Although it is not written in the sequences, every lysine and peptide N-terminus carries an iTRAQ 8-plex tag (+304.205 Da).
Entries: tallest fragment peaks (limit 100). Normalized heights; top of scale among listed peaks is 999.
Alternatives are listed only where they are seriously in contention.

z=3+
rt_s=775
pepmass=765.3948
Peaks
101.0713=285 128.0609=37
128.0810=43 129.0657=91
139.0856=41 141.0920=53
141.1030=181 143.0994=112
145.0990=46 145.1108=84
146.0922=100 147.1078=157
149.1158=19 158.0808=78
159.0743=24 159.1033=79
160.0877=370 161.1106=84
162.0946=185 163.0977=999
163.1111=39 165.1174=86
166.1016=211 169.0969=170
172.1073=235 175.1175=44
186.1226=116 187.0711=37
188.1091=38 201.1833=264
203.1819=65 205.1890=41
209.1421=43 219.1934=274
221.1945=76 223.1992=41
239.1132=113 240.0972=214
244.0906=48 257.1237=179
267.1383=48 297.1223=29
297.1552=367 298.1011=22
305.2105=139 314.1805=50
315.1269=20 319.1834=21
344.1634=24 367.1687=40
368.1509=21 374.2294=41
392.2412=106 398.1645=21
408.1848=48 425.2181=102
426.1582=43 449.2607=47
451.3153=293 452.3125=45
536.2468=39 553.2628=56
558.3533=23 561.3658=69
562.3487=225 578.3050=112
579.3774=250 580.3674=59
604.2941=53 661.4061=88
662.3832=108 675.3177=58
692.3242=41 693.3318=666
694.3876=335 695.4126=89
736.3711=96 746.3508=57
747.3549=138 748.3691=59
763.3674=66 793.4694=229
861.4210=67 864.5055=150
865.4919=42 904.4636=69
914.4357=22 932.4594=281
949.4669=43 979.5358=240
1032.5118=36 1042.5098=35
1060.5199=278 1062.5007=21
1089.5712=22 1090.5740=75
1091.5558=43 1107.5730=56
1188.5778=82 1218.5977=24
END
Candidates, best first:
#1 SGEDAPAQQQNAVDQK (99%)
PTMs: only the fixed ones
Elemental formula: C81[13C]14H156N28[15N]2O35
Explained intensity: 34%
Bond coverage: 12 of 15
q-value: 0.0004
Protein's organism: Acanthochromis polyacanthus
Order not fixed by the main ion series: A5-P6, Q10-N11, V13-D14
Matched peaks: 693.33 b4; 297.16 int. PAQ; 451.32 y1; 101.07 imm(Q); 932.46 b7; 1060.52 b8; 579.38 y2; 793.47 y4; 562.35 y2-NH3; 864.51 y5; 305.21 intact tag; 578.31 b3; 392.24 b1; 1188.58 b9; 904.46 a7; 561.37 y2-H2O; 861.42 b6; 675.32 b4-H2O; 746.35 b5-H2O; 449.26 b2; 1042.51 b8-H2O; 1089.57 y7-NH3

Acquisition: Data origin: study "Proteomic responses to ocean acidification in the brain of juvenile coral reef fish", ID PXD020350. Organism(s): Acanthochromis polyacanthus. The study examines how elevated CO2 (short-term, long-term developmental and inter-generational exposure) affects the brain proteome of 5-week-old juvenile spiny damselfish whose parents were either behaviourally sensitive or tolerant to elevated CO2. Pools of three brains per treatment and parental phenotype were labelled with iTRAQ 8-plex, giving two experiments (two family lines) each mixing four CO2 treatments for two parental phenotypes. Conditions of this sample: material: whole brain; time: juvenile, 5 weeks old; extract: protein, tryptic peptides, SCX fractionated; mixed channels: control and elevated CO2 (short-term, long-term, inter-generational) for sensitive and tolerant parental phenotypes. Digest: trypsin. Instrument | Q Exactive HF.